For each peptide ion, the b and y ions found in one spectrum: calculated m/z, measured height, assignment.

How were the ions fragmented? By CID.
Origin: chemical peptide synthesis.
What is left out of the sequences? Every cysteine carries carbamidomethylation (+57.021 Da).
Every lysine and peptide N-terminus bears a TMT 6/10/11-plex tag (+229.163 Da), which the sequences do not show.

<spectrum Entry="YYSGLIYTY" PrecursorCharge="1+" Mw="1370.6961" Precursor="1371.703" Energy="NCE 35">
<peak_list>
  <Peak MZ="393.234" rel="30" ion="b1"/>
  <Peak MZ="556.297" rel="80" ion="b2"/>
  <Peak MZ="643.329" rel="100" ion="b3"/>
  <Peak MZ="672.360" rel="10" ion="y5"/>
  <Peak MZ="700.350" rel="280" ion="b4"/>
  <Peak MZ="813.434" rel="740" ion="b5"/>
  <Peak MZ="926.518" rel="1000" ion="b6"/>
  <Peak MZ="979.477" rel="10" ion="y8"/>
  <Peak MZ="1089.582" rel="640" ion="b7"/>
  <Peak MZ="1190.630" rel="710" ion="b8"/>
</peak_list>
</spectrum>

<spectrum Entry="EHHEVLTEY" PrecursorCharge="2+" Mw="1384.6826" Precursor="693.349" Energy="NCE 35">
<peak_list>
  <Peak MZ="311.124" rel="45" ion="y2"/>
  <Peak MZ="359.213" rel="60" ion="b1"/>
  <Peak MZ="381.690" rel="463" ion="b4^2"/>
  <Peak MZ="412.171" rel="90" ion="y3"/>
  <Peak MZ="431.224" rel="836" ion="b5^2"/>
  <Peak MZ="487.766" rel="776" ion="b6^2"/>
  <Peak MZ="496.272" rel="209" ion="b2"/>
  <Peak MZ="525.255" rel="104" ion="y4"/>
  <Peak MZ="538.290" rel="299" ion="b7^2"/>
  <Peak MZ="602.812" rel="1000" ion="b8^2"/>
  <Peak MZ="624.324" rel="60" ion="y5"/>
  <Peak MZ="633.331" rel="164" ion="b3"/>
  <Peak MZ="753.367" rel="30" ion="y6"/>
  <Peak MZ="762.373" rel="313" ion="b4"/>
  <Peak MZ="861.442" rel="463" ion="b5"/>
  <Peak MZ="890.425" rel="75" ion="y7"/>
  <Peak MZ="974.526" rel="403" ion="b6"/>
  <Peak MZ="1027.484" rel="30" ion="y8"/>
  <Peak MZ="1075.573" rel="30" ion="b7"/>
</peak_list>
</spectrum>

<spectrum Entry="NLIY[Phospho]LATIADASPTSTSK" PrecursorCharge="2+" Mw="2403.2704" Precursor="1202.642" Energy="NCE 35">
<peak_list>
  <Peak MZ="344.213" rel="30" ion="b1"/>
  <Peak MZ="376.276" rel="50" ion="y1"/>
  <Peak MZ="457.297" rel="140" ion="b2"/>
  <Peak MZ="463.308" rel="80" ion="y2"/>
  <Peak MZ="564.355" rel="40" ion="y3"/>
  <Peak MZ="570.381" rel="170" ion="b3"/>
  <Peak MZ="651.387" rel="70" ion="y4"/>
  <Peak MZ="752.435" rel="40" ion="y5"/>
  <Peak MZ="796.441" rel="40" ion="y14^2"/>
  <Peak MZ="813.411" rel="250" ion="b4"/>
  <Peak MZ="849.488" rel="560" ion="y6"/>
  <Peak MZ="917.956" rel="80" ion="y15^2"/>
  <Peak MZ="926.495" rel="330" ion="b5"/>
  <Peak MZ="936.520" rel="410" ion="y7"/>
  <Peak MZ="974.497" rel="30" ion="y16^2"/>
  <Peak MZ="997.532" rel="570" ion="b6"/>
  <Peak MZ="1007.557" rel="1000" ion="y8"/>
  <Peak MZ="1031.040" rel="30" ion="y17^2"/>
  <Peak MZ="1098.580" rel="100" ion="b7"/>
  <Peak MZ="1122.584" rel="470" ion="y9"/>
  <Peak MZ="1193.621" rel="380" ion="y10"/>
  <Peak MZ="1211.664" rel="90" ion="b8"/>
  <Peak MZ="1282.701" rel="280" ion="b9"/>
  <Peak MZ="1306.705" rel="220" ion="y11"/>
  <Peak MZ="1397.728" rel="530" ion="b10"/>
  <Peak MZ="1407.753" rel="290" ion="y12"/>
  <Peak MZ="1468.765" rel="180" ion="b11"/>
  <Peak MZ="1478.790" rel="240" ion="y13"/>
  <Peak MZ="1555.797" rel="60" ion="b12"/>
  <Peak MZ="1591.874" rel="160" ion="y14"/>
  <Peak MZ="1652.850" rel="10" ion="b13"/>
  <Peak MZ="1834.904" rel="120" ion="y15"/>
  <Peak MZ="1947.988" rel="70" ion="y16"/>
</peak_list>
</spectrum>

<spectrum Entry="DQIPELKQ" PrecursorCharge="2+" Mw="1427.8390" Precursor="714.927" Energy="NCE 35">
<peak_list>
  <Peak MZ="345.197" rel="240" ion="b1"/>
  <Peak MZ="473.256" rel="540" ion="b2"/>
  <Peak MZ="504.334" rel="90" ion="y2"/>
  <Peak MZ="542.832" rel="10" ion="y7^2"/>
  <Peak MZ="586.340" rel="550" ion="b3"/>
  <Peak MZ="617.418" rel="180" ion="y3"/>
  <Peak MZ="641.892" rel="640" ion="b7^2"/>
  <Peak MZ="683.393" rel="20" ion="b4"/>
  <Peak MZ="746.461" rel="30" ion="y4"/>
  <Peak MZ="812.435" rel="140" ion="b5"/>
  <Peak MZ="843.514" rel="1000" ion="y5"/>
  <Peak MZ="925.519" rel="70" ion="b6"/>
  <Peak MZ="956.598" rel="110" ion="y6"/>
  <Peak MZ="1084.656" rel="120" ion="y7"/>
</peak_list>
</spectrum>

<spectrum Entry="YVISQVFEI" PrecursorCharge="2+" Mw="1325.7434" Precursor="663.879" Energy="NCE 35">
<peak_list>
  <Peak MZ="261.145" rel="88" ion="y2"/>
  <Peak MZ="408.213" rel="235" ion="y3"/>
  <Peak MZ="492.302" rel="88" ion="b2"/>
  <Peak MZ="507.281" rel="88" ion="y4"/>
  <Peak MZ="605.386" rel="353" ion="b3"/>
  <Peak MZ="635.340" rel="118" ion="y5"/>
  <Peak MZ="692.418" rel="29" ion="b4"/>
  <Peak MZ="722.372" rel="118" ion="y6"/>
  <Peak MZ="820.477" rel="323" ion="b5"/>
  <Peak MZ="919.545" rel="1000" ion="b6"/>
  <Peak MZ="1066.613" rel="441" ion="b7"/>
  <Peak MZ="1195.656" rel="88" ion="b8"/>
</peak_list>
</spectrum>

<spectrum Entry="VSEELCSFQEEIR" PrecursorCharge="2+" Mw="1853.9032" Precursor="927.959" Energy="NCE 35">
<peak_list>
  <Peak MZ="288.203" rel="230" ion="y2"/>
  <Peak MZ="329.239" rel="250" ion="b1"/>
  <Peak MZ="416.271" rel="150" ion="b2"/>
  <Peak MZ="417.246" rel="130" ion="y3"/>
  <Peak MZ="454.727" rel="20" ion="y7^2"/>
  <Peak MZ="545.313" rel="380" ion="b3"/>
  <Peak MZ="546.288" rel="150" ion="y4"/>
  <Peak MZ="591.285" rel="10" ion="y9^2"/>
  <Peak MZ="674.356" rel="770" ion="b4"/>
  <Peak MZ="720.327" rel="10" ion="y11^2"/>
  <Peak MZ="763.843" rel="10" ion="y12^2"/>
  <Peak MZ="787.440" rel="500" ion="b5"/>
  <Peak MZ="821.415" rel="210" ion="y6"/>
  <Peak MZ="908.447" rel="320" ion="y7"/>
  <Peak MZ="947.471" rel="290" ion="b6"/>
  <Peak MZ="1034.503" rel="220" ion="b7"/>
  <Peak MZ="1068.478" rel="430" ion="y8"/>
  <Peak MZ="1181.571" rel="800" ion="b8"/>
  <Peak MZ="1309.630" rel="200" ion="b9"/>
  <Peak MZ="1310.604" rel="580" ion="y10"/>
  <Peak MZ="1438.672" rel="260" ion="b10"/>
  <Peak MZ="1439.647" rel="340" ion="y11"/>
  <Peak MZ="1526.679" rel="1000" ion="y12"/>
  <Peak MZ="1567.715" rel="600" ion="b11"/>
  <Peak MZ="1680.799" rel="250" ion="b12"/>
</peak_list>
</spectrum>

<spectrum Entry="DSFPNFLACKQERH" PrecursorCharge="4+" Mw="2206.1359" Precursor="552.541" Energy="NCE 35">
<peak_list>
  <Peak MZ="312.178" rel="10" ion="y2"/>
  <Peak MZ="345.197" rel="20" ion="b1"/>
  <Peak MZ="362.861" rel="20" ion="y6^3"/>
  <Peak MZ="386.540" rel="40" ion="y7^3"/>
  <Peak MZ="424.234" rel="70" ion="y8^3"/>
  <Peak MZ="432.229" rel="30" ion="b2"/>
  <Peak MZ="463.772" rel="40" ion="y5^2"/>
  <Peak MZ="473.257" rel="60" ion="y9^3"/>
  <Peak MZ="511.272" rel="20" ion="y10^3"/>
  <Peak MZ="543.787" rel="310" ion="y6^2"/>
  <Peak MZ="569.279" rel="20" ion="y4"/>
  <Peak MZ="579.298" rel="1000" ion="b3"/>
  <Peak MZ="592.645" rel="10" ion="y12^3"/>
  <Peak MZ="621.656" rel="10" ion="y13^3"/>
  <Peak MZ="635.848" rel="410" ion="y8^2"/>
  <Peak MZ="684.696" rel="140" ion="b13^3"/>
  <Peak MZ="709.382" rel="200" ion="y9^2"/>
  <Peak MZ="766.404" rel="100" ion="y10^2"/>
  <Peak MZ="790.393" rel="140" ion="b5"/>
  <Peak MZ="814.930" rel="30" ion="y11^2"/>
  <Peak MZ="937.462" rel="60" ion="b6"/>
  <Peak MZ="948.490" rel="50" ion="b12^2"/>
</peak_list>
</spectrum>

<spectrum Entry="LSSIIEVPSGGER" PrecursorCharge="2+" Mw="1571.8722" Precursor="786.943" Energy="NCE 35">
<peak_list>
  <Peak MZ="343.254" rel="220" ion="b1"/>
  <Peak MZ="361.183" rel="10" ion="y3"/>
  <Peak MZ="418.204" rel="40" ion="y4"/>
  <Peak MZ="430.286" rel="150" ion="b2"/>
  <Peak MZ="505.237" rel="40" ion="y5"/>
  <Peak MZ="517.318" rel="280" ion="b3"/>
  <Peak MZ="572.304" rel="10" ion="y11^2"/>
  <Peak MZ="602.289" rel="730" ion="y6"/>
  <Peak MZ="630.402" rel="460" ion="b4"/>
  <Peak MZ="701.358" rel="840" ion="y7"/>
  <Peak MZ="743.486" rel="390" ion="b5"/>
  <Peak MZ="830.400" rel="310" ion="y8"/>
  <Peak MZ="872.529" rel="1000" ion="b6"/>
  <Peak MZ="943.484" rel="510" ion="y9"/>
  <Peak MZ="971.597" rel="780" ion="b7"/>
  <Peak MZ="1056.568" rel="170" ion="y10"/>
  <Peak MZ="1068.650" rel="10" ion="b8"/>
  <Peak MZ="1143.600" rel="220" ion="y11"/>
  <Peak MZ="1155.682" rel="30" ion="b9"/>
  <Peak MZ="1212.704" rel="30" ion="b10"/>
  <Peak MZ="1230.632" rel="580" ion="y12"/>
  <Peak MZ="1269.725" rel="10" ion="b11"/>
  <Peak MZ="1398.768" rel="150" ion="b12"/>
</peak_list>
</spectrum>

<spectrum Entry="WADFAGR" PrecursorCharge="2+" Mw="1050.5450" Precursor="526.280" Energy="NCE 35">
<peak_list>
  <Peak MZ="175.119" rel="40" ion="y1"/>
  <Peak MZ="303.178" rel="10" ion="y3"/>
  <Peak MZ="416.250" rel="80" ion="b1"/>
  <Peak MZ="450.246" rel="1000" ion="y4"/>
  <Peak MZ="487.287" rel="50" ion="b2"/>
  <Peak MZ="565.273" rel="30" ion="y5"/>
  <Peak MZ="602.314" rel="1000" ion="b3"/>
  <Peak MZ="636.310" rel="100" ion="y6"/>
  <Peak MZ="749.382" rel="90" ion="b4"/>
  <Peak MZ="820.419" rel="110" ion="b5"/>
  <Peak MZ="877.441" rel="100" ion="b6"/>
</peak_list>
</spectrum>